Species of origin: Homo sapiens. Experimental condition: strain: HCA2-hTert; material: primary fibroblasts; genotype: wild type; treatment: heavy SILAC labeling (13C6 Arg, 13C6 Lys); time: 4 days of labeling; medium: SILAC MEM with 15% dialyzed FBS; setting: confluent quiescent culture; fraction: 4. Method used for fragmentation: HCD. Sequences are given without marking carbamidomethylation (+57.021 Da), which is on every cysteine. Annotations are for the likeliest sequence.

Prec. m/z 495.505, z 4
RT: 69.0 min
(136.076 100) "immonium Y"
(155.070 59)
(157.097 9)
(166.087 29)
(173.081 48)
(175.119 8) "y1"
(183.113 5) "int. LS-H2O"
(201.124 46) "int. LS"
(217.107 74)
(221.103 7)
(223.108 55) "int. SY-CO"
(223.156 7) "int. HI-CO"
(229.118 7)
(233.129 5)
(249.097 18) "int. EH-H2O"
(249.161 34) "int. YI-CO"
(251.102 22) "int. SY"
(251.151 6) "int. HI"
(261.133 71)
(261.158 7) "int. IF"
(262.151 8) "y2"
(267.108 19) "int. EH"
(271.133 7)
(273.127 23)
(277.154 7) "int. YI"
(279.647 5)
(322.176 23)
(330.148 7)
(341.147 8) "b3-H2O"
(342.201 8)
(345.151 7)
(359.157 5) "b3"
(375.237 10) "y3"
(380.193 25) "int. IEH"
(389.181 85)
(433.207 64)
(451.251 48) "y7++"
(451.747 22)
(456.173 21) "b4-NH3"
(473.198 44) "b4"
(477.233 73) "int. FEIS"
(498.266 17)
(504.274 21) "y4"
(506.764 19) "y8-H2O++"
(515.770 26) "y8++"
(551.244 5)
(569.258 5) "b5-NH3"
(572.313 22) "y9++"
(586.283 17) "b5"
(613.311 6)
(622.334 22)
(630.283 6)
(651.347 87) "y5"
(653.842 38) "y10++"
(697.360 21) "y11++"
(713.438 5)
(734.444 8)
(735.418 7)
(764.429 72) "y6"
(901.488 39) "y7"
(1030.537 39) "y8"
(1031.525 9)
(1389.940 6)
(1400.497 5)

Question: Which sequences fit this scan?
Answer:
- DKDNLSYIEHIFEISR (confidence 99%)

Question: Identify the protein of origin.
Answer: Astrocytic phosphoprotein PEA-15 (PEA15, Q15121), residues 56 to 71.

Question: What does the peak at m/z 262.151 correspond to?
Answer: For m/z 262.151, the assignment is y2: the last 2 residues (SR), charge 1+.

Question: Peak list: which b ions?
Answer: b3, b4 and b5.